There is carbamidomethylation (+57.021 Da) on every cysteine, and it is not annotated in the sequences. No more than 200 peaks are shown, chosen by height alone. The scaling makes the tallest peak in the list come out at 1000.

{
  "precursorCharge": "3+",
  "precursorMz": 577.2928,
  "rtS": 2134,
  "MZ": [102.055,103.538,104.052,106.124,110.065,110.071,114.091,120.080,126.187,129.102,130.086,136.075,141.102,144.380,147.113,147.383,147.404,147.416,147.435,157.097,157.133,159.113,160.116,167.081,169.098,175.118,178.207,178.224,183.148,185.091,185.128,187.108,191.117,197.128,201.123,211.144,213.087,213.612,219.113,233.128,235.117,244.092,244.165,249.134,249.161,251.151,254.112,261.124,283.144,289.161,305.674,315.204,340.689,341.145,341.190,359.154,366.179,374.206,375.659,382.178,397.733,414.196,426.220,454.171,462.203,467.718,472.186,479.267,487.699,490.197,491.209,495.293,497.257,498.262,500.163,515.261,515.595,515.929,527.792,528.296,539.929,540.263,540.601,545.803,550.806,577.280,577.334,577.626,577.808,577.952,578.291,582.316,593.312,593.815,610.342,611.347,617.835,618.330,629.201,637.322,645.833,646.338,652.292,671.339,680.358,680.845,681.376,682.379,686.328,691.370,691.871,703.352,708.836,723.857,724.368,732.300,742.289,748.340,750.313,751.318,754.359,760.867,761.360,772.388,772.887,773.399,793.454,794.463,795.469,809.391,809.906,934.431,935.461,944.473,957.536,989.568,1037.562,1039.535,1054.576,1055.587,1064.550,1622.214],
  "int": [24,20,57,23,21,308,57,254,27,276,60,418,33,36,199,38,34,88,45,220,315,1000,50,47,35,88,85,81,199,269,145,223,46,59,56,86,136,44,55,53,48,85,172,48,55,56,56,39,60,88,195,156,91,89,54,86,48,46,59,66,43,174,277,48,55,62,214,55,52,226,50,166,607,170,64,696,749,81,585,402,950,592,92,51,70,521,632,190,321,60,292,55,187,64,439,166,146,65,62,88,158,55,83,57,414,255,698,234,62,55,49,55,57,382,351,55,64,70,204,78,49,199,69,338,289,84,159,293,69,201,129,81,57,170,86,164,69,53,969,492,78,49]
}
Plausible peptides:
1) SVPSSSMPYLALAHNR (0.99)
Theoretical neutral mass: 1728.8617 Da
Explained intensity: 53%
Observed mass: 1728.857 Da
Identified fragments: 104.052 M immonium, 110.071 H immonium, 136.075 Y immonium, 157.097 int(PS-CO), 157.133 int(LA-CO), 159.113 a2, 160.116 a2 M+1, 167.081 int(PS-H2O), 169.098 b2-H2O, 175.118 y1, 185.091 int(PS), 185.128 int(LA), 187.108 b2, 197.128 int(VP), 213.612 y3++, 233.128 int(PY-CO), 249.134 y4++, 261.124 int(PY), 289.161 y2, 305.674 y5++, 359.154 int(PSSS), 374.206 int(PYL), 397.733 y7++, 426.220 y3, 479.267 y8++, 490.197 int(PSSSM), 491.209 int(PSSSM) M+1, 497.257 y4, 498.262 y4 M+1, 515.261 y14+++, 515.595 y14+++ M+1, 515.929 y14+++ M+2, 527.792 y9++, 528.296 y9++ M+1, 593.312 y10++, 593.815 y10++ M+1, 610.342 y5, 611.347 y5 M+1, 671.339 y12-H2O++, 681.376 y6, 682.379 y6 M+1, 723.857 y13++, 724.368 y13++ M+1, 772.388 y14++, 772.887 y14++ M+1, 773.399 y14++ M+2, 794.463 y7, 795.469 y7 M+1, 1054.576 y9, 1055.587 y9 M+1
Another precursor seems to contribute: LPDDGDEPVLHLDAPK [z=3] - 147.113 y1, 211.144 b2, 244.165 y2, 315.204 y3, 742.289 b7, 793.454 y7, 989.568 y9

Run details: Recorded for this sample: run type: standard; material: synthetic tryptic peptide pool. Instrument and fragmentation method: Orbitrap Fusion ETD, HCD. Sample: chemically synthesised peptides.